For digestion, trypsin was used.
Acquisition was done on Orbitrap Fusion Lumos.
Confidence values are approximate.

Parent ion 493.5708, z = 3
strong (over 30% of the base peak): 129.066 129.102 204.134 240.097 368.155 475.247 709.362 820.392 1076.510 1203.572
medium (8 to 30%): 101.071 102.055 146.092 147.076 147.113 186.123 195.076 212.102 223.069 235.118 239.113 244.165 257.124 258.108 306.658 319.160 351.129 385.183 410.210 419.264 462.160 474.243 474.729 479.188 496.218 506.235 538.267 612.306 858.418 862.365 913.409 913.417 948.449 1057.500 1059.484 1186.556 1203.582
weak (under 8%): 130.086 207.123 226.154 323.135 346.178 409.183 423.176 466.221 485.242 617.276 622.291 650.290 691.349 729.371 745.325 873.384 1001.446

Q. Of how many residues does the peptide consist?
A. Length: 13 residues.

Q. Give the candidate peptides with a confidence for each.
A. EQQQQQPHGVDGK (prob. 0.99)

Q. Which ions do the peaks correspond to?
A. 101.071: immonium Q | 102.055: a1 | 129.102: y1-H2O | 130.086: y1-NH3 | 147.113: y1 | 186.123: y2-H2O | 204.134: y2 | 207.123: int PH-CO | 235.118: int PH | 240.097: b2-H2O | 257.124: int QQ | 258.108: b2 | 306.658: y6²⁺ | 319.160: y3 | 346.178: y7-H2O²⁺ | 368.155: b3-H2O | 385.183: int QQQ | 409.183: int HGVD | 410.210: y8-H2O²⁺ | 474.729: y9-NH3²⁺ | 475.247: y5 | 496.218: b4-H2O | 506.235: int PHGVD | 538.267: y10-H2O²⁺ | 612.306: y6 | 691.349: y7-H2O | 709.362: y7 | 820.392: y8-NH3 | 948.449: y9-NH3 | 1076.510: y10-NH3 | 1203.582: y11-H2O

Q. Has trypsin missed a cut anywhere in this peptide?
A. No, none.

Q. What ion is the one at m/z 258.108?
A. m/z 258.108: b2, the first 2 residues (EQ), charge 1+.